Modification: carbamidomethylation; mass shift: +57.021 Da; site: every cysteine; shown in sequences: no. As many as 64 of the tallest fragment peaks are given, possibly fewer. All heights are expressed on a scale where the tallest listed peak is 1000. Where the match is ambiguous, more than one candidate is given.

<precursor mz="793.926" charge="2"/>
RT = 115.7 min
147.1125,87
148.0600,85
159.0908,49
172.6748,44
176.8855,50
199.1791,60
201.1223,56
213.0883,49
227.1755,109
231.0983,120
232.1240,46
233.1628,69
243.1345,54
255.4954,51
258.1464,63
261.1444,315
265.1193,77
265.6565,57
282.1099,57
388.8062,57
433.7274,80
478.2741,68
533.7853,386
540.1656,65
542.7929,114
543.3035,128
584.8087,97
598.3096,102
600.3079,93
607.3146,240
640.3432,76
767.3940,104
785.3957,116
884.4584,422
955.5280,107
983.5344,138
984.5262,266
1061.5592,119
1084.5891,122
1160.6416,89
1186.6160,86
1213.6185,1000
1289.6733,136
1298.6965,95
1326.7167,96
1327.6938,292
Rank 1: EGGRTVGAGVVTEILE (99%)
Elemental formula: C67H115N19O25; Cleavages seen: 8 of 15; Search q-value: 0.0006; Protein's organism: Bdellovibrio bacteriovorus; Measured neutral mass: 1585.837 Da; Order not shown by the fragments: E1-V6, G7-G9
Identified fragments: 148.0600 [y1], 199.1791 [IL-CO internal], 201.1223 [TV internal], 213.0883 [TE-H2O internal], 227.1755 [IL internal], 231.0983 [TE internal], 243.1345 [y2-H2O], 258.1464 [TVG internal], 261.1444 [y2], 433.7274 [b10-H2O²⁺], 533.7853 [b12-H2O²⁺], 542.7929 [b12²⁺], 598.3096 [b13-H2O²⁺], 600.3079 [b6], 607.3146 [b13²⁺], 767.3940 [b9-H2O], 785.3957 [b9], 884.4584 [b10], 983.5344 [b11], 1084.5891 [b12], 1213.6185 [b13], 1326.7167 [b14]

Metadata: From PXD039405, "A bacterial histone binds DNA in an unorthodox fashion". Sample details: organism: Bdellovibrio bacteriovorus; material: cells; extract: whole cell extract; method: Q Exactive, HCD, 120 min gradient. Digestion protease: trypsin. Fragmentation: HCD.